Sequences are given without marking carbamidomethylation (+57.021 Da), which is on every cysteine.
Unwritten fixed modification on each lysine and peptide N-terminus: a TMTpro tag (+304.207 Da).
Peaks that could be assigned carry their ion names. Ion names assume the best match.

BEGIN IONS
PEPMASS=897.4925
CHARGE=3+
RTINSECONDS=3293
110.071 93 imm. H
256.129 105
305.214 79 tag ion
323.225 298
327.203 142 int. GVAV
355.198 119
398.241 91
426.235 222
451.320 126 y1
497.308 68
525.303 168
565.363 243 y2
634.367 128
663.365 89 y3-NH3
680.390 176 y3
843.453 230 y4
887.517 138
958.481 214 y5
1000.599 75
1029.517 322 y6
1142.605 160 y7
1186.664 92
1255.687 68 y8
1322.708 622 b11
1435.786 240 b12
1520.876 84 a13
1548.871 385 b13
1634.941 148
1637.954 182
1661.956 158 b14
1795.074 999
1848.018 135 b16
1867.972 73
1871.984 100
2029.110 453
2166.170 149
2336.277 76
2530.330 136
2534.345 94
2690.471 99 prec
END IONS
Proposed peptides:
  PTGVAVHPSGDIIIADYDNK	0.90
Modifications: only the fixed ones
Molecular formula: C108[13C]14H194N26[15N]4O37
Error: -0.6 ppm
Matched intensity: 48%
Backbone bonds with an ion: 9 of 19
From protein: Tripartite motif-containing protein 2 (Trim2, D3ZQG6)
Protein positions: 536-555
Species: Rattus norvegicus
Precursor neutral mass: 2689.456 Da
Residues whose order the peaks leave open: P1-D11

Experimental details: The sample was sourced from Rattus norvegicus. Experimental condition: material: hippocampus; time: aged (70 weeks old at start); tmt mix: ethanol gavage and water gavage rats; fraction: 1. The protease used was trypsin. Measurements were performed with Q Exactive HF as the instrument.